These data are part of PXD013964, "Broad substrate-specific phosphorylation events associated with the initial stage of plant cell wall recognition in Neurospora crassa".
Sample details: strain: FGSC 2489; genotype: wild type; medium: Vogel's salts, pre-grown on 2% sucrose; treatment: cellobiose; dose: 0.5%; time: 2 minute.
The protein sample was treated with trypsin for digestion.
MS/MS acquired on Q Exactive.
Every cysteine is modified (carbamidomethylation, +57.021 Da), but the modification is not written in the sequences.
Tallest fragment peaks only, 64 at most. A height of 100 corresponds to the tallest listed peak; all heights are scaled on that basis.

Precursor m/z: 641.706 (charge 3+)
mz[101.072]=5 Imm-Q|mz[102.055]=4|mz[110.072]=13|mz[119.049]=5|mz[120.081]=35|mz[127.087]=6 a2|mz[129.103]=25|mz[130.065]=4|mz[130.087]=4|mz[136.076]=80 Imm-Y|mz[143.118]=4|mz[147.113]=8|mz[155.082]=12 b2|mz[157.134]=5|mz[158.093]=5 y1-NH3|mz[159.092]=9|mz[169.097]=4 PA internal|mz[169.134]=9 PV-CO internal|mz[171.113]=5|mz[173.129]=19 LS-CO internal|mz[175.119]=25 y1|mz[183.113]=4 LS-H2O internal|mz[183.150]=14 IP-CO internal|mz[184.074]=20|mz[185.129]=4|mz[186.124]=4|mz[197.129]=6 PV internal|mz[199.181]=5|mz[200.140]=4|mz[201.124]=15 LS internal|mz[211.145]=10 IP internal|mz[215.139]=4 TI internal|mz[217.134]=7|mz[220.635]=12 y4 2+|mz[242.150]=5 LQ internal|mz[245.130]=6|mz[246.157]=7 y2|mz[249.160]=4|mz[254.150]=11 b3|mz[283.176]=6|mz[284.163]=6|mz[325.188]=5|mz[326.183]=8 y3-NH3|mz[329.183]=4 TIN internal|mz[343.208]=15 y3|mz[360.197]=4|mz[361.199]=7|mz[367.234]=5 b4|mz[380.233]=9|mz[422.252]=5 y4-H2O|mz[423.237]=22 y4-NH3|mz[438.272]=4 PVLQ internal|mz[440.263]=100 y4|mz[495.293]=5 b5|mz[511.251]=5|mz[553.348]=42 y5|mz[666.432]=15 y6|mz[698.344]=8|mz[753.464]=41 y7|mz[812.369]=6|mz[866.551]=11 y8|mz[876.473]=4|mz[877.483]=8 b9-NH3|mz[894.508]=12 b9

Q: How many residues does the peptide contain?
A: Residue count: 18.

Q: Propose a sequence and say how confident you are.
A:
1) GPVLQTINAYLSIIPPAR, very strong

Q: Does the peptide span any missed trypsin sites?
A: Zero missed sites.

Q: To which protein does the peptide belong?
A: Ribosomal RNA-processing protein 12 (NCU01675, Q1K5H7), residues 633 to 650.

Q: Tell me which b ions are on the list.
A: b2, b3, b4, b5 and b9.